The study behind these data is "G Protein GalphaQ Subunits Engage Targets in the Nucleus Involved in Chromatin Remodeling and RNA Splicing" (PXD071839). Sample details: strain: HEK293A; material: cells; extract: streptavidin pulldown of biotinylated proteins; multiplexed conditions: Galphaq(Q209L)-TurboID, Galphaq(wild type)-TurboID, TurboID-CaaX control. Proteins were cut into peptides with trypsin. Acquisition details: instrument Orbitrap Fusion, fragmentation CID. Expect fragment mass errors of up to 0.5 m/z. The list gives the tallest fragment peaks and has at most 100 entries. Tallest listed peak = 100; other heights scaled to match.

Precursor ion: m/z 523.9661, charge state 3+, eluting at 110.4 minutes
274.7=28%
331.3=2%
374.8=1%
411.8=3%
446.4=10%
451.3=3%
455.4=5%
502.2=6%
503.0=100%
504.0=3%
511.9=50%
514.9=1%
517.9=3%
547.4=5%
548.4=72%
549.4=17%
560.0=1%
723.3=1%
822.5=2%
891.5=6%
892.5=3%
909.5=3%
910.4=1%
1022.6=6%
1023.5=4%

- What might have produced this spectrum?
  [+304.2071]-GDMDVSLPK[+304.2071]
How sure: 99%

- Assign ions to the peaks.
  451.3 -> y1; 548.4 -> y2; 274.7 -> y2^2+; 331.3 -> y3^2+; 547.4 -> y7^2+; 723.3 -> b4; 822.5 -> b5; 411.8 -> b5^2+; 909.5 -> b6; 455.4 -> b6^2+; 1022.6 -> b7; 511.9 -> b7^2+; 891.5 -> b6-H2O; 446.4 -> b6-H2O^2+; 503.0 -> b7-H2O^2+; 549.4 -> y2 13C; 892.5 -> b6-H2O 13C; 910.4 -> b6 13C; 1023.5 -> b7 13C

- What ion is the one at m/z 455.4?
  That's b6^2+ at m/z 455.4, in other words the first 6 residues (GDMDVS), charge 2+.

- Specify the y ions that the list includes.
  y1, y2, y3 and y7.

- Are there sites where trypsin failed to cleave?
  There are none.

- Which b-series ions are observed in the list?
  b4, b5, b6 and b7.